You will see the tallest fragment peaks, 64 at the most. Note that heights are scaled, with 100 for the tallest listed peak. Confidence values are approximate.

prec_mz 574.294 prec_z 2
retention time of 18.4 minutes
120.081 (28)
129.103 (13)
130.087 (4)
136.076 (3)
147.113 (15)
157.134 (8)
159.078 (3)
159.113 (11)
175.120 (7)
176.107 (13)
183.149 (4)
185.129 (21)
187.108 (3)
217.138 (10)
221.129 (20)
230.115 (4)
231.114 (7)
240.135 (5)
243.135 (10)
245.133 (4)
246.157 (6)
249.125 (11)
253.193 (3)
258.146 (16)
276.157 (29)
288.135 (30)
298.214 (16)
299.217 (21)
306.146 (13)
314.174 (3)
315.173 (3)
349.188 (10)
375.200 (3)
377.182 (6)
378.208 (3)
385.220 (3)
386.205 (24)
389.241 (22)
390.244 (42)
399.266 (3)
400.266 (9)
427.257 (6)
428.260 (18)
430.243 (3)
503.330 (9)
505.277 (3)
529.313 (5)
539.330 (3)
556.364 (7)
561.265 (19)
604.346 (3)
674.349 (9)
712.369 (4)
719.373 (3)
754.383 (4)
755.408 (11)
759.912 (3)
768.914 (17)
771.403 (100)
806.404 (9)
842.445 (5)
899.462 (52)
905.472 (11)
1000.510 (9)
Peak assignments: [(175.120, "y1 +R"), (246.157, "y2 +A"), (375.200, "y3 +E"), (561.265, "y5 +GE"), (674.349, "y6 +L"), (771.403, "y7 +P"), (386.205, "y7(2+)"), (842.445, "y8 +A"), (899.462, "y9 +G"), (1000.510, "y10 +T"), (249.125, "b2 +FT"), (306.146, "b3 +G"), (377.182, "b4 +A"), (754.383, "y7-NH3"), (231.114, "b2-H2O"), (288.135, "b3-H2O"), (221.129, "a2"), (349.188, "a4"), (159.078, "int. TG"), (230.115, "int. TGA"), (120.081, "Imm-F")]
Possible sequences:
1) FTGAPLGEEAR, probability 0.99
Modifications: none | Chemical formula: C50H78N14O17 | Monoisotopic mass: 1146.5669 Da | Explained intensity: 48% | Bond coverage: 9 of 10 | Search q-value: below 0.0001 | Protein's organism: Nitratidesulfovibrio vulgaris | Residues the ladder does not order: G7-E8

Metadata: Organisms in this study: Nitratidesulfovibrio vulgaris str. Hildenborough and Methanococcus maripaludis S2. Experimental condition: material: whole cells; medium: CCMA medium, anaerobic, 37 °C; time: stationary phase. The digesting enzyme was trypsin. Instrument: Orbitrap Exploris 480, HCD.